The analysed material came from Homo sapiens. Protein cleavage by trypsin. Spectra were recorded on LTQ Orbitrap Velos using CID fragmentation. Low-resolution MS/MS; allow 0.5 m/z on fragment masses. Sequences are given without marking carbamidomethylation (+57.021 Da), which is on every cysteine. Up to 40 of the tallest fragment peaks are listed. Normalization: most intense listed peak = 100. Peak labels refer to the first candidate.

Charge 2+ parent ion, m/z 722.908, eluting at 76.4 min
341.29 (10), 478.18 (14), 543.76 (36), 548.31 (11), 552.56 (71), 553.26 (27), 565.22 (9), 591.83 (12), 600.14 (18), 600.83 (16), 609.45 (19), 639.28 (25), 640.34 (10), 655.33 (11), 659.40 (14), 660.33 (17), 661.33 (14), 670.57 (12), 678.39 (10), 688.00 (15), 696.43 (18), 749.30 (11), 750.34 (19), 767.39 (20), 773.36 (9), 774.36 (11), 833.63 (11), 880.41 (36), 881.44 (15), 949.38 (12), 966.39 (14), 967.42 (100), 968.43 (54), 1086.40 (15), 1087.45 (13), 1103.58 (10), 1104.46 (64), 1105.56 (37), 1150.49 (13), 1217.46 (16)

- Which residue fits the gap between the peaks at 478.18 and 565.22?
  The residue matching the gap of 87.04 is serine (S), residue mass 87.03.

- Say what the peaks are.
  - y7, 639.28
- y8, 767.39
- y9, 880.41
- y10, 967.42
- y11, 1104.46
- y11 2+, 552.56
- y12, 1217.46
- y12 2+, 609.45
- b4, 478.18
- b5, 565.22
- b6, 678.39
- b11, 1150.49
- y8-H2O, 749.30
- y8-NH3, 750.34
- y11-H2O 2+, 543.76
- b5-NH3, 548.31
- b6-H2O, 660.33
- y7 13C, 640.34
- y9 13C, 881.44
- y10 13C, 968.43
- y11 13C, 1105.56

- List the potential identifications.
  NLLHSLQSSGIGSK[Label:2H(4)]
Conf.: 0.99

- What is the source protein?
  Stalled ribosome sensor GCN1 (GCN1, Q92616), residues 88 to 101.

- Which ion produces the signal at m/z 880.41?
  m/z 880.41 is labelled y9, which refers to the last 9 residues (LQSSGIGSK), charge 1+.